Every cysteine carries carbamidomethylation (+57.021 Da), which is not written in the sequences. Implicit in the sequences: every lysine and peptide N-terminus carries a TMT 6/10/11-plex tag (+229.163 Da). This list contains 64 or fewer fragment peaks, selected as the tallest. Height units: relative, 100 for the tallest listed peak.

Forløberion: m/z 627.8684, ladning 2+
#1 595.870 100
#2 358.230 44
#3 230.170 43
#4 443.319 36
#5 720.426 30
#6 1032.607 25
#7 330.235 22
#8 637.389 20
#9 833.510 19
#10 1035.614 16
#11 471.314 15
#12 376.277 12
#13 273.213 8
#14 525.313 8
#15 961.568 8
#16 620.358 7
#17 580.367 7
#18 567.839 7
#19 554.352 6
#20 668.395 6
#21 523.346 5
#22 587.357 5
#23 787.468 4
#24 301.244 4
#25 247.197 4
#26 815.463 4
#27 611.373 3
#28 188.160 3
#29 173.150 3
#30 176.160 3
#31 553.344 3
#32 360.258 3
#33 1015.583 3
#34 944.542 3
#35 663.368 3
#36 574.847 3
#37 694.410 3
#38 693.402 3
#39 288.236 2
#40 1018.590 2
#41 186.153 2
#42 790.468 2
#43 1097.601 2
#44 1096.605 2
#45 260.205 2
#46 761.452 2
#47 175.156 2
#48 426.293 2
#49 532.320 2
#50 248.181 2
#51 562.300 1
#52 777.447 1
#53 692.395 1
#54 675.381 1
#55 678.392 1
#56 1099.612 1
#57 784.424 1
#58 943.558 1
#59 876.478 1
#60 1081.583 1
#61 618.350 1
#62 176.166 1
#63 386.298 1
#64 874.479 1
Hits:
* QIM(+15.99)GGFK (secure, 99%)
Modifications: oxidation on M3
Intensity explained: 71%
Backbone bonds with an ion: 6 of 6
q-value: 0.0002
Protein match: Protein kinase C and casein kinase substrate in neurons protein 1 (Pacsin1, Q9Z0W5)
Position in protein: 121-127
Fragment annotation:
#1 595.870 100 precursor-CH4SO²⁺
#2 358.230 44 b1
#3 230.170 43 cleaved tag
#4 443.319 36 a2
#5 720.426 30 y5-CH4SO
#6 1032.607 25 none
#7 330.235 22 a1
#8 637.389 20 y4
#9 833.510 19 y6-CH4SO
#10 1035.614 16 none
#11 471.314 15 b2
#12 376.277 12 y1
#13 273.213 8 none
#14 525.313 8 none
#15 961.568 8 none
#16 620.358 7 y4-NH3
#17 580.367 7 y3
#18 567.839 7 none
#19 554.352 6 b3-CH4SO
#20 668.395 6 b5-CH4SO
#21 523.346 5 y2
#22 587.357 5 none
#23 787.468 4 none
#24 301.244 4 none
#25 247.197 4 none
#26 815.463 4 b6-CH4SO
#27 611.373 3 b4-CH4SO
#28 188.160 3 none
#29 173.150 3 none
#30 176.160 3 none
#31 553.344 3 none
#32 360.258 3 none
#33 1015.583 3 none
#34 944.542 3 none
#35 663.368 3 none
#36 574.847 3 none
#37 694.410 3 none
#38 693.402 3 none
#39 288.236 2 none
#40 1018.590 2 none
#41 186.153 2 none
#42 790.468 2 none
#43 1097.601 2 none
#44 1096.605 2 none
#45 260.205 2 none
#46 761.452 2 none
#47 175.156 2 none
#48 426.293 2 none
#49 532.320 2 none
#50 248.181 2 none
#51 562.300 1 none
#52 777.447 1 none
#53 692.395 1 none
#54 675.381 1 none
#55 678.392 1 none
#56 1099.612 1 none
#57 784.424 1 y5
#58 943.558 1 none
#59 876.478 1 none
#60 1081.583 1 none
#61 618.350 1 b3
#62 176.166 1 none
#63 386.298 1 none
#64 874.479 1 none

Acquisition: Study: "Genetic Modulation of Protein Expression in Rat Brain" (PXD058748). The material is from Rattus norvegicus. Sample conditions: material: whole brain. Proteins were cut into peptides with trypsin. Measured on Orbitrap Fusion (HCD).